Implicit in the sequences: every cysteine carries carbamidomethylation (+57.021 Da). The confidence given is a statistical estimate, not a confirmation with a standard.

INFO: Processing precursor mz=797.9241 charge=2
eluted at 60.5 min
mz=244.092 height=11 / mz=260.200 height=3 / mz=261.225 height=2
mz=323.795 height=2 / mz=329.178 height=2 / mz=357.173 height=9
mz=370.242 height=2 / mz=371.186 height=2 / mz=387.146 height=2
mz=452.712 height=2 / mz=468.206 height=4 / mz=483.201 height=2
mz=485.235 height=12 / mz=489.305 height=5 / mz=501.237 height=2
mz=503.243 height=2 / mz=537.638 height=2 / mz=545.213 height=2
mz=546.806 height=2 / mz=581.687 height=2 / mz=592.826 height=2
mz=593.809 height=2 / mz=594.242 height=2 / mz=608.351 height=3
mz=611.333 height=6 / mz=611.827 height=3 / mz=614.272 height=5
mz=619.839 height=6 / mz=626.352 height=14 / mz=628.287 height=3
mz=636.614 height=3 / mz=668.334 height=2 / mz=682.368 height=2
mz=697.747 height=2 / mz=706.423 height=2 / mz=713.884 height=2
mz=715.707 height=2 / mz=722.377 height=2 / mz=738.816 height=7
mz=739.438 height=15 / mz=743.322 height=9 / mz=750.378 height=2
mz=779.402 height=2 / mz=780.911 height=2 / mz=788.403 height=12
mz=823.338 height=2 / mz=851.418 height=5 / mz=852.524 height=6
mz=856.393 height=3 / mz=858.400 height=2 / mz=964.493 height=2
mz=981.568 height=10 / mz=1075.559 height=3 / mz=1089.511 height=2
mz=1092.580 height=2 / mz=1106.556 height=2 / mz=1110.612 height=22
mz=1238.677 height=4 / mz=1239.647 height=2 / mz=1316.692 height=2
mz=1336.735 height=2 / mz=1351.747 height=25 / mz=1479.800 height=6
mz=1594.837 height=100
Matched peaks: 260.200 is y2+ +LK; 489.305 is y4+ +TQ; 626.352 is y5+ +H; 739.438 is y6+ +L; 852.524 is y7+ +L; 981.568 is y8+ +E; 1110.612 is y9+ +E; 1238.677 is y10+ +Q; 619.839 is y10++; 1351.747 is y11+ +L; 1479.800 is y12+ +Q; 244.092 is b2+ +DQ; 357.173 is b3+ +L; 485.235 is b4+ +Q; 614.272 is b5+ +E; 743.322 is b6+ +E; 856.393 is b7+ +L; 1106.556 is b9+ +LH; 668.334 is b11++ +TQ; 370.242 is y3-H2O+; 608.351 is y5-H2O+; 546.806 is y9-H2O++; 611.333 is y10-NH3++; 468.206 is b4-NH3+; 1089.511 is b9-NH3+; 329.178 is a3+; 1594.837 is precursor+
Interpretation: DQLQEELLHTQLK
Estimated confidence: 99%
Elemental formula: C69H115N19O24 | Cleavages seen: 10 of 12 | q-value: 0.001 | From protein: Dynamin-like GTPase OPA1, mitochondrial (OPA1, A0A3Q1LJL3) | Residues: 287-299 | Peptide ends: one end was not made by the enzyme | Order not fixed by the main ion series: T10-Q11, L12-K13

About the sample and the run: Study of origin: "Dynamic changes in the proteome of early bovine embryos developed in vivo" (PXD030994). The sample is from Bos taurus. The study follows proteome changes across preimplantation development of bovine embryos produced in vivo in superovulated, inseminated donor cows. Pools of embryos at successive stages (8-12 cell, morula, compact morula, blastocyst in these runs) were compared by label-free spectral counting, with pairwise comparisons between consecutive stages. The enzyme used for digestion was trypsin. Analysis was carried out on timsTOF Pro.